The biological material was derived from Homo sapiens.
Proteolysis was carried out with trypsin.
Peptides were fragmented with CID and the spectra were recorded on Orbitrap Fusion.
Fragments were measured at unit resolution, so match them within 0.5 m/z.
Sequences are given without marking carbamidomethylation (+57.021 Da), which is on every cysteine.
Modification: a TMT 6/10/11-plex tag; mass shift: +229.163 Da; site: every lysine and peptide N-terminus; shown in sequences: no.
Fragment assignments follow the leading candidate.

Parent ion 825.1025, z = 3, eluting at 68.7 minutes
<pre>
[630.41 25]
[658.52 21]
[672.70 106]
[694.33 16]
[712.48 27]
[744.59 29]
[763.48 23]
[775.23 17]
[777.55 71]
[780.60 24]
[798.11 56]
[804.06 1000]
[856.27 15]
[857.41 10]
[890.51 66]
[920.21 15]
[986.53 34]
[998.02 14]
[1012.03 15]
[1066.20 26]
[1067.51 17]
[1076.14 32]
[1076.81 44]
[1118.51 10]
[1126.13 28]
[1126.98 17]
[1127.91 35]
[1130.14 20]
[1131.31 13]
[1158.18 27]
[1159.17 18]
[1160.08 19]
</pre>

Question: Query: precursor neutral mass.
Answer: From (m/z − 1.00728) × 3 we get 2472.286 Da.

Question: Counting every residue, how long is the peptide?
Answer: It has 17 residues.

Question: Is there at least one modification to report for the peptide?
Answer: Affirmative: oxidation on M16.

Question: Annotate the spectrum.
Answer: y10++ = 744.59, b4 = 630.41, b8++ = 672.70, b10++ +PL = 777.55, b12++ +PE = 890.51, b15++ +GWE = 1076.81

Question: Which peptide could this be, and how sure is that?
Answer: SQGQLNEKPLPEGWEM[Oxidation]R, 99%

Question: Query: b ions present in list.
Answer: b4, b8, b10, b12 and b15.

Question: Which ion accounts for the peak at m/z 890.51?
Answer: Assignment for m/z 890.51: b12++, i.e. the first 12 residues (SQGQLNEKPLPE), charge 2+.

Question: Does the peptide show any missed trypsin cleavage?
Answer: No.

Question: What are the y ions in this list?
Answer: y10.